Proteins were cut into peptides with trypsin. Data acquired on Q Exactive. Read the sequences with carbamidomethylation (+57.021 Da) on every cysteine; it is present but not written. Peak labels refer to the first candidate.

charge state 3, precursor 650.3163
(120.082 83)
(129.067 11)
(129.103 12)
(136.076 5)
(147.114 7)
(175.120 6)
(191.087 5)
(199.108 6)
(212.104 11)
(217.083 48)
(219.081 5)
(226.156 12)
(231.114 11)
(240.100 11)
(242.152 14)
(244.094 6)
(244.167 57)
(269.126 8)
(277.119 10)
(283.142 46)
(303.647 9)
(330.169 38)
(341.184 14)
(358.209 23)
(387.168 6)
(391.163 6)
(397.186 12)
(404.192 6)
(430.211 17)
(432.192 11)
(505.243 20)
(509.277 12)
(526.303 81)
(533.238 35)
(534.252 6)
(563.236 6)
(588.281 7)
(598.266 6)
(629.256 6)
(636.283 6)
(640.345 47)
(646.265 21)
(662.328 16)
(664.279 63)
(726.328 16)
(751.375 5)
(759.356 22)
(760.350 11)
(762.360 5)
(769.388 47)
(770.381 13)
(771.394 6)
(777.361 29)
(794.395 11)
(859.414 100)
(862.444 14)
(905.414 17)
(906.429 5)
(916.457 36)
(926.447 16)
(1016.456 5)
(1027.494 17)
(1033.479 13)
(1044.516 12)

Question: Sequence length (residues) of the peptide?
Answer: It has 17 residues.

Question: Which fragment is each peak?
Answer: 120.082 is imm(F); 129.103 is y1-H2O; 136.076 is imm(Y); 147.114 is y1; 199.108 is b2; 212.104 is internal PN; 226.156 is y2-H2O; 242.152 is internal LQ; 244.094 is internal EN; 244.167 is y2; 269.126 is internal PNG; 277.119 is internal FE; 283.142 is internal NPA; 341.184 is y3-NH3; 358.209 is y3; 391.163 is internal FEN; 397.186 is internal NPAN; 404.192 is internal QQF; 432.192 is internal PNGY; 505.243 is a5; 509.277 is y5-NH3; 526.303 is y5; 533.238 is b5; 636.283 is a6; 640.345 is y6; 646.265 is b6-H2O; 664.279 is b6; 751.375 is y7-H2O; 759.356 is b7-H2O; 769.388 is y7; 777.361 is b7; 905.414 is b8; 916.457 is y8; 1016.456 is b9-NH3; 1027.494 is y9-NH3; 1033.479 is b9; 1044.516 is y9

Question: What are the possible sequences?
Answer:
1. TPNGYMLQQFENPANPK (99%)

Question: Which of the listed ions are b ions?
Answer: b2, b5, b6, b7, b8 and b9.

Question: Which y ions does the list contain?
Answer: y1, y2, y3, y5, y6, y7, y8 and y9.

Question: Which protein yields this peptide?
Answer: Cysteine synthase 1 (OASA1, P47998), residues 139 to 155; the same sequence is also encoded elsewhere (other genes: 5).

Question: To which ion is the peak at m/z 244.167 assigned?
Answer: m/z 244.167 is identified as y2, representing the last 2 residues (PK), charge 1+.